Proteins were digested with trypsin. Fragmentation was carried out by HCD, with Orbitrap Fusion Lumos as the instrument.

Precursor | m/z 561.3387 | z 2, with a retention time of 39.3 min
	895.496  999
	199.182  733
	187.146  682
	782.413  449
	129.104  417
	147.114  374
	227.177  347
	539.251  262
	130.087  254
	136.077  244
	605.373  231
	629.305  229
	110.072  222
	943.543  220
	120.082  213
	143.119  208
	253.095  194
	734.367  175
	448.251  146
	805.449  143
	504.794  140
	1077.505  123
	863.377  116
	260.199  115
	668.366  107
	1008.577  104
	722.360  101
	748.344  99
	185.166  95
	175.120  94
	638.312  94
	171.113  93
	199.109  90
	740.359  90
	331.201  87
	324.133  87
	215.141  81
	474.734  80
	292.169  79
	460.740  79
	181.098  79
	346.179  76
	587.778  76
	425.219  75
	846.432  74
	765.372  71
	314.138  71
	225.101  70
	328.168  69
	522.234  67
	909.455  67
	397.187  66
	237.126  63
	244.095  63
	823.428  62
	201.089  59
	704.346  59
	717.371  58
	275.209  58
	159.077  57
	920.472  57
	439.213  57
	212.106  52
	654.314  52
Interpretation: LLLNETYKK [very high, 99%]
Molecular formula: C52H88N12O15
Theoretical neutral mass: 1120.6492 Da
Error: +12.1 ppm
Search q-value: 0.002
Order not fixed by the main ion series: E5-Y7
Ion assignments: 129.104 y_1-H2O, 130.087 y_1-NH3, 136.077 imm. Y, 147.114 y_1, 199.182 a_2, 227.177 b_2, 275.209 y_2, 448.251 y_7^2, 504.794 y_8^2, 668.366 y_5, 782.413 y_6, 895.496 y_7, 1008.577 y_8